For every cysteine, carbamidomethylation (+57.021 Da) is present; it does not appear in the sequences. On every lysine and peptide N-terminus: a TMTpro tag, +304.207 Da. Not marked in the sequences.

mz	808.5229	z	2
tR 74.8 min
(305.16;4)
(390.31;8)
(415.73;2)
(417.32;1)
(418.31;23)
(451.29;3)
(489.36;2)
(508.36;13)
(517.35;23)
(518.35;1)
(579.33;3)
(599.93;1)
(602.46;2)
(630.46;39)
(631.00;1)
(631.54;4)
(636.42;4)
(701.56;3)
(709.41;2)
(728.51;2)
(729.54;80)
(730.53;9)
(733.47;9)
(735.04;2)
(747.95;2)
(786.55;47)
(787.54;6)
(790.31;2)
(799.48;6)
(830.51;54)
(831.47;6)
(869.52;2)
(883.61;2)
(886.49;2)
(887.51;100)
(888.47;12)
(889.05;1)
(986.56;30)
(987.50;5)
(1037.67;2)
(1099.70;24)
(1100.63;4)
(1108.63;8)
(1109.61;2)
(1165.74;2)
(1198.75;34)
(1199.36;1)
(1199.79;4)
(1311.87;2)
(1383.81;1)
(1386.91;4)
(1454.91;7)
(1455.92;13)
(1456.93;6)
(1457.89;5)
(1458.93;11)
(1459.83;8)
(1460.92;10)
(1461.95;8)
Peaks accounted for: 887.51 = y7, 729.54 = b4, 830.51 = y6, 786.55 = b5, 630.46 = b3, 1198.75 = y10, 986.56 = y8, 1099.70 = y9, 418.31 = b1, 517.35 = b2, 508.36 = y2, 888.47 = y7 isotope, 730.53 = b4 isotope, 733.47 = y5, 390.31 = a1, 1108.63 = b9, 787.54 = b5 isotope, 831.47 = y6 isotope, 799.48 = parent-18^2, 987.50 = y8 isotope, 636.42 = y4, 1100.63 = y9 isotope, 451.29 = y1, 579.33 = y3, 701.56 = a4, 1165.74 = b10, 1109.61 = b9 isotope, 602.46 = a3, 869.52 = y7-18, 489.36 = a2, 883.61 = b6, 1037.67 = b8, 518.35 = b2 isotope
Possible sequences:
1. IVLVGPPGAGK (99%)
Modified residues: only the fixed ones
Explained intensity: 84%
Cleavages seen: 10 of 10
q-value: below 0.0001
Species: Streptomyces formicae
Precursor neutral mass: 1615.031 Da
Residues whose order the peaks leave open: none

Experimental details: Sample species: Streptomyces formicae. Recorded for this sample: material: whole-cell biomass; medium: SFM agar; time: 5 days growth. The peptides come from proteins digested with trypsin. For these measurements the instrument was Orbitrap Eclipse and fragmentation was done by CID. Expect fragment mass errors of up to 0.5 m/z.